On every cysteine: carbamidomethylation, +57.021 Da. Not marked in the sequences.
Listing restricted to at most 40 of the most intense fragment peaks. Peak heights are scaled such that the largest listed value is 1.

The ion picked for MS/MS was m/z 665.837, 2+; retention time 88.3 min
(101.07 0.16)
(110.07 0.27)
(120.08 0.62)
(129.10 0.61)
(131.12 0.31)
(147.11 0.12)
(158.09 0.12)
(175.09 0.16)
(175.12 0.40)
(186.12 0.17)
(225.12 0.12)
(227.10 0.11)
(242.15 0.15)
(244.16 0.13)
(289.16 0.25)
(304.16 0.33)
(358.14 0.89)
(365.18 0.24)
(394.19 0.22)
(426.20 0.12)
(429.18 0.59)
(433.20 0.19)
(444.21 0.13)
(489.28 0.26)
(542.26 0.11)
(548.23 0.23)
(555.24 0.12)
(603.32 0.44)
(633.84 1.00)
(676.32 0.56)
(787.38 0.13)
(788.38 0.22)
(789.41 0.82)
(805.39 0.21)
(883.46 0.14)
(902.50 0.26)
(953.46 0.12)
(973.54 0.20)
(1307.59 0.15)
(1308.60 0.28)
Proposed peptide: (pyro)-QVM(ox)ALLKDEER 0.99
Modified residues: cyclisation to pyroglutamate on the N-terminus and oxidation on M3
Calculated mass: 1329.6599 Da
Bond coverage: 8 of 10
Interpreted peaks: immonium Q at 101.07 | y(1)-17 at 158.09 | y(1) at 175.12 | y(2) at 304.16 | b(3) at 358.14 | b(4)-64 at 365.18 | b(4) at 429.18 | y(3) at 433.20 | b(5) at 542.26 | y(4) at 548.23 | precursor-64(2+) at 633.84 | y(5) at 676.32 | y(6) at 789.41 | y(8) at 973.54

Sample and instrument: This one is from Mus musculus. The digesting enzyme was trypsin. Mass spectrometer: Q Exactive Plus.